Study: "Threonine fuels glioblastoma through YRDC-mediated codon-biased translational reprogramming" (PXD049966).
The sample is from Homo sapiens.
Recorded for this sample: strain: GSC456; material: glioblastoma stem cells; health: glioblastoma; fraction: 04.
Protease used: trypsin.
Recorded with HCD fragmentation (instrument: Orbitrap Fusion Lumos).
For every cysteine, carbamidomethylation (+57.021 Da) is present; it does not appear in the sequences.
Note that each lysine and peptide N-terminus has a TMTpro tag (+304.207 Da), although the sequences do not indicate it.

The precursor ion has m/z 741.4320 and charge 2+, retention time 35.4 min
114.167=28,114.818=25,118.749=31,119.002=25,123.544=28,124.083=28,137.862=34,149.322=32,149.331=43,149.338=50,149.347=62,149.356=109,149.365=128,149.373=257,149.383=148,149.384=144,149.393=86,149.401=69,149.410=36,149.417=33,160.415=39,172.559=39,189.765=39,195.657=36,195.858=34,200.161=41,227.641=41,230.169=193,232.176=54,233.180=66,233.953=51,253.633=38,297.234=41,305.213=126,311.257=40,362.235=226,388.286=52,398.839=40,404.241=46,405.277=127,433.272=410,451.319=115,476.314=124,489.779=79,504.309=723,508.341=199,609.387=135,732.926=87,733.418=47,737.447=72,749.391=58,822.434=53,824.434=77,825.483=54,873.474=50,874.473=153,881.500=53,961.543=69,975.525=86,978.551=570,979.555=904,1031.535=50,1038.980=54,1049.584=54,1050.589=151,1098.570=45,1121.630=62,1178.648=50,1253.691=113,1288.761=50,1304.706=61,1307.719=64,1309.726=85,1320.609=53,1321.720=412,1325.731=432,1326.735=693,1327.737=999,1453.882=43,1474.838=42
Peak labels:
305.213	tag ion
362.235	b1+
405.277	a2+
433.272	b2+
451.319	y1+
476.314	a3+
489.779	y7++
504.309	b3+
508.341	y2+
609.387	y3+
737.447	y4+
873.474	b7+
881.500	y6+
978.551	y7+
1031.535	b9+
1049.584	y8+
Putative peptide: GAAPGSQTGK
Confidence: 99%
Could also be: none in contention
Molecular formula: C51[13C]14H110N14[15N]4O20; Calculated mass: 1480.8495 Da; Explained intensity: 30%; Protein's organism: Homo sapiens